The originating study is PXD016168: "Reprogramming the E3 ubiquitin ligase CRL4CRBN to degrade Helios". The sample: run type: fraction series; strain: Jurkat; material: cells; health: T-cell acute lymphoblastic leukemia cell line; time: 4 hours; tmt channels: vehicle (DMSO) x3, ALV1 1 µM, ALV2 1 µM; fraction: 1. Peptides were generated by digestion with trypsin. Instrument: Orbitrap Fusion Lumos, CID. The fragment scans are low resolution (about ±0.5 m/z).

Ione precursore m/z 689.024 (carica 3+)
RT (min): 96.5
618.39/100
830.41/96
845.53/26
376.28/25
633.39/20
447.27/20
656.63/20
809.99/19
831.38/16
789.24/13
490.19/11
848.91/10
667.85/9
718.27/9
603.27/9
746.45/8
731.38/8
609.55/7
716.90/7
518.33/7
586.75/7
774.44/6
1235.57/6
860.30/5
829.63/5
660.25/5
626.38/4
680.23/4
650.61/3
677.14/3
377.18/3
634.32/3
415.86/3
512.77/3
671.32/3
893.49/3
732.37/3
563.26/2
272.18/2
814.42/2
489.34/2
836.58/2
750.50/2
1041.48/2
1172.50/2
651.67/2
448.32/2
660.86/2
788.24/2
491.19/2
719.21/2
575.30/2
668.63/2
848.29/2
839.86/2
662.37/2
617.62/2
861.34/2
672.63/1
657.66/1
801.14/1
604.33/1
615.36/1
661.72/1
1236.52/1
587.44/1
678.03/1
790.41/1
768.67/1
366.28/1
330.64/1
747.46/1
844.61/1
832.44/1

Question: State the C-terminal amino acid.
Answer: Lysine (K).

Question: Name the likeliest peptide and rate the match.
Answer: [+229.1629]-AM[+15.9949]DPAVPNMM[+15.9949]IDAAK[+229.1629]
Reliability: high, 98%
Not ruled out: none

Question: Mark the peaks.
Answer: y9++ (618.39), b6 (830.41), b14++ (845.53), y1 (376.28), y4 (633.39), y2 (447.27), b6 13C (831.38), y10++ (667.85), y5 (746.45), b5 (731.38), b11++ (716.90), y3 (518.33), b9++ (586.75), b12++ (774.44), y9 (1235.57), y1 13C (377.18), y4 13C (634.32), y6 (893.49), b5 13C (732.37), b3 (563.26), b14-H2O++ (836.58), b8 (1041.48), b9 (1172.50), y9 13C (1236.52), y5 13C (747.46)

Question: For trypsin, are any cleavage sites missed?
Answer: None present.